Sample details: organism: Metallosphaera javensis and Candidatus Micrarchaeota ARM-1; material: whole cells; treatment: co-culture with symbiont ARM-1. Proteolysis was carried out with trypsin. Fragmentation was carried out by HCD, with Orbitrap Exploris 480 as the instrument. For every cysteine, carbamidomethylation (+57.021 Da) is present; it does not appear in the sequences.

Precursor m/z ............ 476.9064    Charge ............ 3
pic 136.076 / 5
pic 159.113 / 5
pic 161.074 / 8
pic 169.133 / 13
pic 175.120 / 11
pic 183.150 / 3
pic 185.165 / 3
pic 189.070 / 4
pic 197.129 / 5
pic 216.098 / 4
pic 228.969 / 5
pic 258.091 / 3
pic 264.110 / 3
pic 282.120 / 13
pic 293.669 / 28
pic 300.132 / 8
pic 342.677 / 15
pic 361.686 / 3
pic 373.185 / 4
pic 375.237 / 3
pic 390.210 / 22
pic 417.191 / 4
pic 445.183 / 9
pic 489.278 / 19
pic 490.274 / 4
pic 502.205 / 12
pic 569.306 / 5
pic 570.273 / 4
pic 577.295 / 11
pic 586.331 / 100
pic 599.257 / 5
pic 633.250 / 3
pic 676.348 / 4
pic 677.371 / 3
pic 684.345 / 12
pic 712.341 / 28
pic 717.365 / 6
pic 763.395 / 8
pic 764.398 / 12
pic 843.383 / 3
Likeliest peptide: GSHYGPIMPVSQR
Estimated probability: 0.99
Molecular formula: C62H97N19O18S
Calculated mass: 1427.6980 Da
Matched intensity: 76%
Backbone bonds with an ion: 9 of 12
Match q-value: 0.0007
Neutral mass: 1427.697 Da
Order taken from the database: G1-H3, S11-Q12
What each peak is:
pic 136.076 / 5 (imm(Y))
pic 159.113 / 5 (?)
pic 161.074 / 8 (?)
pic 169.133 / 13 (int PV-CO)
pic 175.120 / 11 (y1+)
pic 183.150 / 3 (?)
pic 185.165 / 3 (?)
pic 189.070 / 4 (?)
pic 197.129 / 5 (int PV)
pic 216.098 / 4 (int SQ)
pic 228.969 / 5 (?)
pic 258.091 / 3 (?)
pic 264.110 / 3 (b3-H2O+)
pic 282.120 / 13 (b3+)
pic 293.669 / 28 (y5++)
pic 300.132 / 8 (b6++)
pic 342.677 / 15 (?)
pic 361.686 / 3 (?)
pic 373.185 / 4 (y3-NH3+)
pic 375.237 / 3 (?)
pic 390.210 / 22 (y3+)
pic 417.191 / 4 (a4+)
pic 445.183 / 9 (b4+)
pic 489.278 / 19 (y4+)
pic 490.274 / 4 (?)
pic 502.205 / 12 (b5+)
pic 569.306 / 5 (y5-NH3+)
pic 570.273 / 4 (?)
pic 577.295 / 11 (?)
pic 586.331 / 100 (y5+)
pic 599.257 / 5 (b6+)
pic 633.250 / 3 (?)
pic 676.348 / 4 (?)
pic 677.371 / 3 (?)
pic 684.345 / 12 (a7+)
pic 712.341 / 28 (b7+)
pic 717.365 / 6 (y6+)
pic 763.395 / 8 (?)
pic 764.398 / 12 (?)
pic 843.383 / 3 (b8+)